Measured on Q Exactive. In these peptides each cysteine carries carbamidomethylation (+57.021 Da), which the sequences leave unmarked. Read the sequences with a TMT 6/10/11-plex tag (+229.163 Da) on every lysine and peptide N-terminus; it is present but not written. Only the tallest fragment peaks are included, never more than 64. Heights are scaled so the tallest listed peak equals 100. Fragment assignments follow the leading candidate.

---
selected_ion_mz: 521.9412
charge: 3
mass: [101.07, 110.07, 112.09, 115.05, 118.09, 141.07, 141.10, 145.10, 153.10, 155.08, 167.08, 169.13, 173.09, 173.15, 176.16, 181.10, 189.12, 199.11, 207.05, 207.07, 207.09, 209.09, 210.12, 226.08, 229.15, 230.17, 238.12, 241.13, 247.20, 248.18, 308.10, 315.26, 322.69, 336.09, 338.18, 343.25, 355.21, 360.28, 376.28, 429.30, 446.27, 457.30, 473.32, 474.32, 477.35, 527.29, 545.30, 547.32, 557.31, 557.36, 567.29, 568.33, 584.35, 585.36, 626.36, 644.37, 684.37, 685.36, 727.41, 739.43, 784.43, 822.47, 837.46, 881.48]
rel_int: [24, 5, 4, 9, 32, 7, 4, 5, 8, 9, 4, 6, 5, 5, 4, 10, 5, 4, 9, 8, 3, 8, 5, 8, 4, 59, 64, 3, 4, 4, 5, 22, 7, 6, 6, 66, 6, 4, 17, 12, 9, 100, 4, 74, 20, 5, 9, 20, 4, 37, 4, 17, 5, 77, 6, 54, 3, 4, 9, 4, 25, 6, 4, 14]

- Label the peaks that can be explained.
  101.07 -> Q immonium, 112.09 -> R-NH3 immonium, 118.09 -> y1, 145.10 -> internal-TA-CO, 155.08 -> internal-PG, 173.09 -> internal-TA, 181.10 -> internal-PT-H2O, 189.12 -> y2, 199.11 -> internal-PT, 230.17 -> cleaved tag, 315.26 -> a1, 322.69 -> y6(2+), 336.09 -> internal-PGT(ph), 343.25 -> b1, 355.21 -> internal-PTR, 429.30 -> a2, 446.27 -> y4, 457.30 -> b2, 527.29 -> internal-PTRTA, 547.32 -> y5, 557.36 -> a3, 568.33 -> b3-NH3, 585.36 -> b3, 626.36 -> y6-H2O, 644.37 -> y6, 727.41 -> y7-H3PO4, 739.43 -> b5, 784.43 -> y8-H3PO4, 822.47 -> b6-H3PO4, 881.48 -> y9-H3PO4

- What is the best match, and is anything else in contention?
  LNQPGT(ph)PTRTAV (high, 99%)

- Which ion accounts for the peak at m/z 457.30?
  Ion: b2. m/z: 457.30. Corresponds to the first 2 residues (LN), charge 1+.

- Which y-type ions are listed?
  y1, y2, y4, y5 and y6.

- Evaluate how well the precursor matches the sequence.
  m/z calculated: 521.9413. Resulting error: -0.2 ppm.